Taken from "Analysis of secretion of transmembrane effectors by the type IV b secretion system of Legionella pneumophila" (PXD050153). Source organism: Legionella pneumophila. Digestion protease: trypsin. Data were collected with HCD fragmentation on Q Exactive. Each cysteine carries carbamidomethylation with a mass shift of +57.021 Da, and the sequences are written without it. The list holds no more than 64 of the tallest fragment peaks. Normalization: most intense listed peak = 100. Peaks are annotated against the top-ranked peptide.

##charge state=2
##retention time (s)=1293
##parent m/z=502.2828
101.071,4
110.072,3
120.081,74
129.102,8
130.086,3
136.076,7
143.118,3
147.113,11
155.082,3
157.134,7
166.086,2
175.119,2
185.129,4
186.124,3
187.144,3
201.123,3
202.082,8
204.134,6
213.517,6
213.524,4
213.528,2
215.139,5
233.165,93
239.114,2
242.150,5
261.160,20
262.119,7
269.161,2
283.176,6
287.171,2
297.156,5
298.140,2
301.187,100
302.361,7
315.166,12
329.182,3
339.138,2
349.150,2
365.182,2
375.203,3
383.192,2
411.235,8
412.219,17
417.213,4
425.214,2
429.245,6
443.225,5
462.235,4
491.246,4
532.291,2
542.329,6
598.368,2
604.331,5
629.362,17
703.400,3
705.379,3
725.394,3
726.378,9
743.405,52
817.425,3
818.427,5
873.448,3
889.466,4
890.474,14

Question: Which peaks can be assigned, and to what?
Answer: 147.113 -> y1 +K, 204.134 -> y2 +G, 301.187 -> y3 +P, 429.245 -> y4 +Q, 542.329 -> y5 +I, 629.362 -> y6 +S, 743.405 -> y7 +N, 890.474 -> y8 +F, 261.160 -> b2 +LF, 375.203 -> b3 +N, 462.235 -> b4 +S, 129.102 -> y1-H2O, 130.086 -> y1-NH3, 186.124 -> y2-H2O, 283.176 -> y3-H2O, 411.235 -> y4-H2O, 412.219 -> y4-NH3, 725.394 -> y7-H2O, 726.378 -> y7-NH3, 873.448 -> y8-NH3, 233.165 -> a2, 155.082 -> internal PG, 201.123 -> internal SI, 202.082 -> internal NS, 242.150 -> internal IQ, 262.119 -> internal FN, 297.156 -> internal NSI-H2O, 315.166 -> internal NSI, 329.182 -> internal SIQ, 349.150 -> internal FNS, 443.225 -> internal NSIQ, 101.071 -> Imm-Q, 120.081 -> Imm-F

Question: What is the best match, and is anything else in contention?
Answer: LFNSIQPGK
Estimated confidence: near certain

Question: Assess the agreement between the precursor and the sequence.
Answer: The m/z calculates to 502.2822, so the error is +1.2 ppm.

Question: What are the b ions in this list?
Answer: b2, b3 and b4.